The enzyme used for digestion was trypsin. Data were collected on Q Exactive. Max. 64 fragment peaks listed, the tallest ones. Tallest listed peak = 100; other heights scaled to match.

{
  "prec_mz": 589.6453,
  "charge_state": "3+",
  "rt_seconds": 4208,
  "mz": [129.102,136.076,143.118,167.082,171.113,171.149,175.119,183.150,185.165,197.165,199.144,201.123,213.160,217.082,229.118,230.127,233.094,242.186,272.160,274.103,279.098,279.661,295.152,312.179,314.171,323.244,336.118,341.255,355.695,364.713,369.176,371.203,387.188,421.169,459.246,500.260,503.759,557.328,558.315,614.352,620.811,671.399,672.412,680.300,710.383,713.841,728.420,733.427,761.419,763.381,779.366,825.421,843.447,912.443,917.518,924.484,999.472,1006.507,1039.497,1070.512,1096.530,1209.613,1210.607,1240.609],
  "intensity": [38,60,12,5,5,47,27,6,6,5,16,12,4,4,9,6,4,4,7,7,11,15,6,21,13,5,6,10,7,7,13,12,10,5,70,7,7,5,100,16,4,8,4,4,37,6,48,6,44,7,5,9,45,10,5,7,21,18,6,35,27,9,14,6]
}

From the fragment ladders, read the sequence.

From precursor m/z 589.6453 and charge 3+, the neutral mass comes to 1765.914 Da.

y ladder, starting at 19.018 for water plus a proton, read from the C-terminus:
y1 175.119: +156.101 = R
y2 312.179: +137.060 = H
y3 459.246: +147.067 = F
y4 558.315: +99.069 = V
y5 671.399: +113.084 = L/I
y6 728.420: +57.021 = G
y7 843.447: +115.027 = D
y8 1006.507: +163.060 = Y
y10 1210.607: +204.100 = a gap, perhaps F + G
Step from the final y ion to the whole peptide (MH+): 556.31 = residues left unassigned

b ladder, starting at 1.007 for a proton, read from the N-terminus:
b2 242.186: +241.179 = a gap, perhaps K + L/I
b3 341.255: +99.069 = V
b5 557.328: +216.073 = a gap, perhaps D + T, or E + S
b6 614.352: +57.024 = G
b7 761.419: +147.067 = F
b8 924.484: +163.065 = Y
b10 1096.530: +172.046 = a gap, perhaps D + G
b11 1209.613: +113.083 = L/I

The steps fix [gap 241.179]V[gap 216.073]GFYDGLVFHR, where a mass stands for residues that they leave open. Each L may be isoleucine.

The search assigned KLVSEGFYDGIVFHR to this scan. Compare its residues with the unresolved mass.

241.179 Da is KL, whose residues add up to 241.179.
216.073 Da is SE, whose residues add up to 216.075.
Total: 1765.915 Da calculated, 1765.914 Da from the precursor.

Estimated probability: 0.99
Annotated peaks:
136.08  Y immonium
143.12  internal GI-CO
171.11  internal GI
175.12  y1
185.17  internal LV-CO
213.16  internal LV
217.08  internal SE
230.13  y3++
242.19  b2
274.10  internal SEG
279.10  internal YD
279.66  y4++
295.15  y2-NH3
312.18  y2
323.24  b3-H2O
336.12  internal YDG
341.26  b3
364.71  y6++
421.17  internal SEGF
459.25  y3
503.76  y8++
557.33  b5
558.32  y4
614.35  b6
671.40  y5
713.84  y12++
728.42  y6
733.43  a7
761.42  b7
763.38  y13++
843.45  y7
924.48  b8
1006.51  y8
1096.53  b10
1209.61  b11
1210.61  y10